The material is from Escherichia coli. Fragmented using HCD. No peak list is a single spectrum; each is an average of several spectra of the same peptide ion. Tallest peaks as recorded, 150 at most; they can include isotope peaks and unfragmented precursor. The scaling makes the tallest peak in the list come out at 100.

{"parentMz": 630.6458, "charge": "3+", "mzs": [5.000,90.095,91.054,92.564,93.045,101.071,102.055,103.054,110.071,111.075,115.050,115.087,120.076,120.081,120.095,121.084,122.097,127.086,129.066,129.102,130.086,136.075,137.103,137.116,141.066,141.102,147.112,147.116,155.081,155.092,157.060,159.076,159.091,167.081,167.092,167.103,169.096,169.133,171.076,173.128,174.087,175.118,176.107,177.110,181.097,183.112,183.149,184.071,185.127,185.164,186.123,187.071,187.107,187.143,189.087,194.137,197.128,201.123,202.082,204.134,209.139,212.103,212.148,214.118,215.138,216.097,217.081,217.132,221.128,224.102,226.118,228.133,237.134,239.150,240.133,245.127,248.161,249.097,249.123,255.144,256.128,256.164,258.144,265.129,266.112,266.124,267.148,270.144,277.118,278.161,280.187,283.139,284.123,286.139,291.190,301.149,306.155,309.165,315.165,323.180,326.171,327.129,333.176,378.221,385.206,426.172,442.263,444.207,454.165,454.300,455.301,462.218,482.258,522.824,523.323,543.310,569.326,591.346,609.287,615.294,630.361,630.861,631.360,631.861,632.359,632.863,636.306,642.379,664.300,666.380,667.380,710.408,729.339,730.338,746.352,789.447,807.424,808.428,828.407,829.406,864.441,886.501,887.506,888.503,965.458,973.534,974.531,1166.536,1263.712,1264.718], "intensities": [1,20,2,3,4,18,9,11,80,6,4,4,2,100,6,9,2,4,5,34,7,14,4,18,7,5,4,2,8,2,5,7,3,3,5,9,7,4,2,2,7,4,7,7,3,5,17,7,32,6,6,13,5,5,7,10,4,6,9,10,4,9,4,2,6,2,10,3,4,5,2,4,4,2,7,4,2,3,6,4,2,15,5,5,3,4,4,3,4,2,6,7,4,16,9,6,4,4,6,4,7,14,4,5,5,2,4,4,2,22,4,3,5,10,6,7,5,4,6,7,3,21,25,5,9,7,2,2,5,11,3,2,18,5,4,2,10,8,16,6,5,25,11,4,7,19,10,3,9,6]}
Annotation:
185.127  y1
256.164  y2
385.206  y3
615.294  y5
729.339  y6
828.407  y7
965.458  y8
1166.536  y10
746.352  y13(2+)
187.071  b2
286.139  b3
591.346  b6-H2O
159.076  a2
258.144  a3
315.165  internal VNT
326.171  internal PLD
444.207  internal VNTE
454.165  internal DSNH
664.300  internal PLDSNH
102.055  E immonium
110.071  H immonium
111.075  H immonium+i
730.338  y6+i
829.406  y7+i
Proposed peptide: ADVLPLDSNHVNTEEAR[Label:13C(6)15N(4)], very strong, 99%
Monoisotopic mass: 1888.9154 Da; Explained intensity: 23%; Cleavages seen: 11 of 16; Protein's organism: Escherichia coli; Order not fixed by the main ion series: A1-D2, P5-D7, S8-N9, T13-E14